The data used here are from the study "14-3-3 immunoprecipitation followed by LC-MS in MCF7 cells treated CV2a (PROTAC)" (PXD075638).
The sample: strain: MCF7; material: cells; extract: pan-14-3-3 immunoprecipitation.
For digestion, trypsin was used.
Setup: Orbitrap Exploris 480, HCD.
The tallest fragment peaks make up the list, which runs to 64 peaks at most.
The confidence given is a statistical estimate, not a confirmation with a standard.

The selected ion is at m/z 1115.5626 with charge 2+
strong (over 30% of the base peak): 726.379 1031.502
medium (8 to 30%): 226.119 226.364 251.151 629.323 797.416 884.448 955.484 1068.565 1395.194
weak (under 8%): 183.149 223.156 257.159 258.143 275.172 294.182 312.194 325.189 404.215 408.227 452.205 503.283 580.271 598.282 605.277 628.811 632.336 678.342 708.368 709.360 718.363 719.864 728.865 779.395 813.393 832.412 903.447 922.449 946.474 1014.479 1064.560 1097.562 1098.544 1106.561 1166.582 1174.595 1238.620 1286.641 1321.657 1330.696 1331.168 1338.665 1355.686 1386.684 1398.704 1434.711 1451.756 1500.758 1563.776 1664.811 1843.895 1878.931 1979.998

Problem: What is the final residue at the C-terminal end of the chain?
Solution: K (lysine).

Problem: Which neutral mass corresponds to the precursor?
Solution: 2229.111 Da [(m/z − 1.00728) × 2].

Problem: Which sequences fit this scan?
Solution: HLTTLTNQEQATIFEEVQK
ID confidence: 90%

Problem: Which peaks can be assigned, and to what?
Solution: 275.172 y2, 503.283 y4, 779.395 y6, 1064.560 y9, 1321.657 y11, 1563.776 y13, 1664.811 y14, 1878.931 y16, 1979.998 y17, 251.151 b2, 1166.582 b10, 1338.665 b12, 1451.756 b13, 726.379 b13^2, 257.159 y2-H2O, 258.143 y2-NH3, 1434.711 b13-NH3, 223.156 a2, 1106.561 p-H2O^2

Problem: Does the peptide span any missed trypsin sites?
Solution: None present.

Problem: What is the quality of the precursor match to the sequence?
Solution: The error is -7.7 ppm relative to the theoretical m/z of 1115.5711.

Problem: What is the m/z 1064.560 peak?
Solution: Ion: y9. m/z: 1064.560. Corresponds to the last 9 residues (ATIFEEVQK), charge 1+.